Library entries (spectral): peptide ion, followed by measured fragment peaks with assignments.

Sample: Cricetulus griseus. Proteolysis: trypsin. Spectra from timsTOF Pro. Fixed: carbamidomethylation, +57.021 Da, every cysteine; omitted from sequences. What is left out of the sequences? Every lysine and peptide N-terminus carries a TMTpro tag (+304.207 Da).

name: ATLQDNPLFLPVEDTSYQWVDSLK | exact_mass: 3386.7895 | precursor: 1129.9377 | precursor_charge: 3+
# mz  Abundance  ion
120.0800  17  imm(F)
136.0770  15  imm(Y)
169.1330  41
183.1500  25  internal PL-CO
185.0590  8
211.1430  8  internal PL
253.2440  37
255.2500  50
259.2640  54
261.2700  61
263.2760  70
267.2900  60
393.2500  13
441.1930  8
451.3190  33  y(1)
460.2620  10
523.2890  7
564.4020  10  y(2)
565.3320  21
579.3260  58
629.2850  16
651.4410  23  y(3)
766.4620  56  y(4)
833.4750  12  b(5)
865.5300  57  y(5)
920.3990  11
947.5110  90  b(6)
986.0050  9  y(14)²⁺
1043.5510  9
1044.5601  76  b(7)
1051.6110  28  y(6)
1140.6180  18  b(8)-NH3
1157.6429  14  b(8)
1262.1340  8
1287.6949  10  b(9)-NH3
1304.7180  100  b(9)
1417.8130  43  b(10)
1971.0020  62  y(14)
2083.0991  7
2442.2949  9
//
Probability: 99%